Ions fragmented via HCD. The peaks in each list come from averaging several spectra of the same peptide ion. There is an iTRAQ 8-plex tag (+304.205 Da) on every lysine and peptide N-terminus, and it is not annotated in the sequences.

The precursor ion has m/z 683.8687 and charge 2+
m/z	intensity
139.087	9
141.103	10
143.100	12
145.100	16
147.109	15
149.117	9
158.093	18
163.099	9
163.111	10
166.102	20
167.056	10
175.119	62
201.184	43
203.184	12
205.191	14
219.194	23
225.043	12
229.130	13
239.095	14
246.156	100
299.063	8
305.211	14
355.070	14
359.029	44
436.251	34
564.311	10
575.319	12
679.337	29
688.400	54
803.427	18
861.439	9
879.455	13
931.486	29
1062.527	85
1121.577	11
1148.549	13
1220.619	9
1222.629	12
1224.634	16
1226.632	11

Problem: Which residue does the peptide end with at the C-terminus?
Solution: Arginine [R].

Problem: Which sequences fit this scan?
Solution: MQDLSLEAR
Certainty: 0.99
Other candidates: none

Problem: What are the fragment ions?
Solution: 246.156: y_2+ | 175.119: y_1+ | 688.400: y_6+ | 436.251: b_1+ | 679.337: b_3+ | 931.486: y_8+ | 158.093: y_1-NH3+ | 803.427: y_7+ | 305.211: whole tag | 879.455: b_5+ | 229.130: y_2-NH3+ | 575.319: y_5+ | 1121.577: b_7+ | 564.311: b_2+ | 861.439: b_5-H2O+